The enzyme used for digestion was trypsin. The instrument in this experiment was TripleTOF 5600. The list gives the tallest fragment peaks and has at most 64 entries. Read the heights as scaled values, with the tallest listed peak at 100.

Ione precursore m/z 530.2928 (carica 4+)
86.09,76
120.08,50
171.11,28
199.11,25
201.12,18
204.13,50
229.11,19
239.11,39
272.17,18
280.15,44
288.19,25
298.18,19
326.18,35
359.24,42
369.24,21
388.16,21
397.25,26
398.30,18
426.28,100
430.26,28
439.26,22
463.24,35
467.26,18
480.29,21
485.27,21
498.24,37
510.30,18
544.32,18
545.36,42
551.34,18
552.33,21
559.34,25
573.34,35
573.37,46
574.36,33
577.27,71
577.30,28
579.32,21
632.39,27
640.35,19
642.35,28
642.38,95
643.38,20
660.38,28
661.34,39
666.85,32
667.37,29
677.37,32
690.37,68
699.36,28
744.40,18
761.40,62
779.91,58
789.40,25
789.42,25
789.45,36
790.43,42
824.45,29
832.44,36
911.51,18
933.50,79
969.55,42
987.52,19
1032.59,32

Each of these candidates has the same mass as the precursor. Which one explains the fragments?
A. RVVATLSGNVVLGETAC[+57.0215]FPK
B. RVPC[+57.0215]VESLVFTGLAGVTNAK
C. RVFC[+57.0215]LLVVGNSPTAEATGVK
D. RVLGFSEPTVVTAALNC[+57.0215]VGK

Option D.

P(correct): 0.99
Annotation: 426.28 -> b4; 642.38 -> b6-H2O; 86.09 -> imm. L/I; 577.27 -> y5; 690.37 -> y6; 761.40 -> y7; 204.13 -> y2; 832.44 -> y8; 463.24 -> y4; 660.38 -> b6; 632.39 -> a6; 397.25 -> internal-PTVV; 789.42 -> b7; 485.27 -> b9-H2O^2; 298.18 -> internal-PTV; 987.52 -> b9